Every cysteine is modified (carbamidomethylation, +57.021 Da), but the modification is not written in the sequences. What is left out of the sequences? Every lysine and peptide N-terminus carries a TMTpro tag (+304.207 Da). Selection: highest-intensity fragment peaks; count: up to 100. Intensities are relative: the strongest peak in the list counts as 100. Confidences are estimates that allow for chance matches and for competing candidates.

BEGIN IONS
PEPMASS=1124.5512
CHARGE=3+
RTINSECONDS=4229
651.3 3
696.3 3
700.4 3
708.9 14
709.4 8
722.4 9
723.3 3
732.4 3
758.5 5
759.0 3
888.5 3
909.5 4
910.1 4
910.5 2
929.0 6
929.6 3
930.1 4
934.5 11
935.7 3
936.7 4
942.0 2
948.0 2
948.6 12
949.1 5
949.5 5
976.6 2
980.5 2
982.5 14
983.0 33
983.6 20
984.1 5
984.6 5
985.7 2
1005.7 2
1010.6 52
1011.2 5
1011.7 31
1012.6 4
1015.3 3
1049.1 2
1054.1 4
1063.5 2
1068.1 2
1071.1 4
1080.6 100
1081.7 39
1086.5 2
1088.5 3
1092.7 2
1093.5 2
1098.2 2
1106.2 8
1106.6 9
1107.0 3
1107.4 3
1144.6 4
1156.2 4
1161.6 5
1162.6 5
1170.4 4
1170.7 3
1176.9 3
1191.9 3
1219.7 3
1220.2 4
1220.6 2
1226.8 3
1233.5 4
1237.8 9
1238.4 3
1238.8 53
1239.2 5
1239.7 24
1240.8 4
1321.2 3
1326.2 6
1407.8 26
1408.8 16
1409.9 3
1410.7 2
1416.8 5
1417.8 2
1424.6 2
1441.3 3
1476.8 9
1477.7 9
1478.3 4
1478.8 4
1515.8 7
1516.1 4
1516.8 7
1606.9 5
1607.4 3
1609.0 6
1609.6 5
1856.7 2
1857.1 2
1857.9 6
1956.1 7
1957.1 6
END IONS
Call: LGQEGVQREDVPPADLSDQVPDTESETR
Certainty: 0.90
Modified residues: only the fixed ones | Chemical formula: C134[13C]7H228N38[15N]2O55 | Precursor mass error: -3.9 ppm | Explained intensity: 16% | Bond coverage: 9 of 27 | Precursor neutral mass: 3370.632 Da | Order not fixed by the main ion series: G2-E4, G5-V6, Q7-D10, P12-D15, L16-D18, Q19-V20, P21-D22, T23-R28
Explained peaks: 722.4 y6; 934.5 y8; 1161.6 y10; 1476.8 y13; 1857.1 y17; 929.0 y17^2+; 1956.1 y18; 1477.7 y27^2+; 732.4 b4; 888.5 b6; 1416.8 b10; 708.9 b10^2+; 1515.8 b11; 948.6 b15^2+; 1106.2 b18^2+; 723.3 y6 13C; 935.7 y8 13C; 1417.8 b10 13C; 1957.1 y18 13C

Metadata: Sample species: Macaca mulatta. Experimental condition: run type: fraction series; material: seminal fluid; mixed conditions: pre-THC, moderate THC, heavy THC and post-discontinuation samples plus pooled reference. Digest: trypsin. Instrument of acquisition: Orbitrap Fusion. Fragments were measured at unit resolution, so match them within 0.5 m/z.